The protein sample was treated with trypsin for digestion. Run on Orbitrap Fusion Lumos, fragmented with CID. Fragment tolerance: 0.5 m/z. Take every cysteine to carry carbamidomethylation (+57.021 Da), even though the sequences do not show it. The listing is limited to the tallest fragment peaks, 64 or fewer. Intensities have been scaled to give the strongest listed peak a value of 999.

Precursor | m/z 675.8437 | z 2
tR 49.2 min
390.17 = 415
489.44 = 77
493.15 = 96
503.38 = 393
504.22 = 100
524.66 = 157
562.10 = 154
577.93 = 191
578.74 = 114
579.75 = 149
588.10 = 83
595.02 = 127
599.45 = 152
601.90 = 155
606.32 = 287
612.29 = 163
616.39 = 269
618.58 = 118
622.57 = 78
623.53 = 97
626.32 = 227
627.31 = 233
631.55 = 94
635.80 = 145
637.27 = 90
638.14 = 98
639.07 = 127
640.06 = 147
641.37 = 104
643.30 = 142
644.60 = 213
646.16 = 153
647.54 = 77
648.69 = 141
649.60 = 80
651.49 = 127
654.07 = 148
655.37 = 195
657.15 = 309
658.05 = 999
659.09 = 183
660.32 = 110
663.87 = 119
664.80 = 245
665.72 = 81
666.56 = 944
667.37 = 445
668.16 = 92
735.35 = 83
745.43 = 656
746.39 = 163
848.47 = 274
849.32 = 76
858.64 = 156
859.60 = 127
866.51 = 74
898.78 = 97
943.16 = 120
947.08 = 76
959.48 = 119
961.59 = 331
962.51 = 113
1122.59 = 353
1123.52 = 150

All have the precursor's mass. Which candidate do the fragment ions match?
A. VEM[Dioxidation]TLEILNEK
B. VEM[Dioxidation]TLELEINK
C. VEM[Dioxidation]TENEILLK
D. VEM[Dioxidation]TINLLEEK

A (VEM[Dioxidation]TLEILNEK).

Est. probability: 90%
Fragment annotation: 390.17 = y3, 493.15 = b4, 503.38 = y4, 504.22 = y4 isotope, 606.32 = b5, 616.39 = y5, 626.32 = y10++, 666.56 = p-H2O++, 735.35 = b6, 745.43 = y6, 746.39 = y6 isotope, 848.47 = b7, 849.32 = b7 isotope, 858.64 = y7, 959.48 = y8, 961.59 = b8, 962.51 = b8 isotope, 1122.59 = y9, 1123.52 = y9 isotope